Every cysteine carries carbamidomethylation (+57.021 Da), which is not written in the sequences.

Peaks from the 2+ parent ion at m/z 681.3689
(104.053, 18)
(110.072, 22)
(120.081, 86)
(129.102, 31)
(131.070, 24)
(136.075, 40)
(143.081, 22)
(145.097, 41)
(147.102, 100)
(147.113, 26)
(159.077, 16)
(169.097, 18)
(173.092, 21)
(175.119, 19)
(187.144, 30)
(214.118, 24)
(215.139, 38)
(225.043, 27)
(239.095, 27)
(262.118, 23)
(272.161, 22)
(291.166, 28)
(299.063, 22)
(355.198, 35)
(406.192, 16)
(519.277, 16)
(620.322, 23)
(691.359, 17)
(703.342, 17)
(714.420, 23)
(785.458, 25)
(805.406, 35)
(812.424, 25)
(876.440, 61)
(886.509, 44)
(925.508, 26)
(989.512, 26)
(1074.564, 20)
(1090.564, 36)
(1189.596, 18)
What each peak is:
147.113  y1
291.166  y3
406.192  y4
519.277  y5
620.322  y6
691.359  y7
805.406  y8
876.440  y9
989.512  y10
1090.564  y11
159.077  b2
272.161  b3
129.102  y1-H2O
355.198  b4-H2O
Hits: {"TGITLANATLDGSK": "99%"}
Mods: none
Calculated mass: 1360.7198 Da
Backbone bonds with an ion: 11 of 13
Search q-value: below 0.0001
Protein match: Flagellar associated protein (CHLRE_17g740700v5, A8JE79)
Measured neutral mass: 1360.723 Da
Order not shown by the fragments: T1-G2, G12-S13

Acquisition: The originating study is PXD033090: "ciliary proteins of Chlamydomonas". In terms of species, the sample is from Chlamydomonas reinhardtii. Sample conditions: strain: 21gr (CC-1690, mt+); genotype: wild type; material: cilia. Digestion protease: trypsin. Note that the data were acquired on Q Exactive HF with HCD fragmentation.